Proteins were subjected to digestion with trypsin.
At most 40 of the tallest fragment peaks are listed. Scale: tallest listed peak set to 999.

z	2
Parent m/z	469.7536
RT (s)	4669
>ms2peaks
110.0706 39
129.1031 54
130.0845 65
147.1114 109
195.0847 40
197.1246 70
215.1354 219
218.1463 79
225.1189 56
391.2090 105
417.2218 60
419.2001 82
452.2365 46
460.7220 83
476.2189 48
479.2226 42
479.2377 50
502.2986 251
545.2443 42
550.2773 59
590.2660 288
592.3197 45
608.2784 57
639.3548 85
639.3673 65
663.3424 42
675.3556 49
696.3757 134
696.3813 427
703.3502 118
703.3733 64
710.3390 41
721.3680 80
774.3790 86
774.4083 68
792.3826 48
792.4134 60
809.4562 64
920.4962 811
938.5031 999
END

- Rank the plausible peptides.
  ELGHGNLAK
Confidence: near certain, 99%

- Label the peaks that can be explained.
  110.0706 -> imm(H), 129.1031 -> y1-H2O, 130.0845 -> y1-NH3, 147.1114 -> y1, 215.1354 -> a2, 218.1463 -> y2, 225.1189 -> b2-H2O, 419.2001 -> b4-H2O, 476.2189 -> b5-H2O, 502.2986 -> y5, 590.2660 -> b6-H2O, 608.2784 -> b6, 639.3548 -> y6, 696.3813 -> y7, 703.3502 -> b7-H2O, 721.3680 -> b7, 774.3790 -> b8-H2O, 792.4134 -> b8, 809.4562 -> y8, 938.5031 -> prec

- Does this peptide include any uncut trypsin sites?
  Missed cleavages: none.

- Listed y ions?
  y1, y2, y5, y6, y7 and y8.

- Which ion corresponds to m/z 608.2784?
  m/z 608.2784 = b6; the first 6 residues (ELGHGN), charge 1+.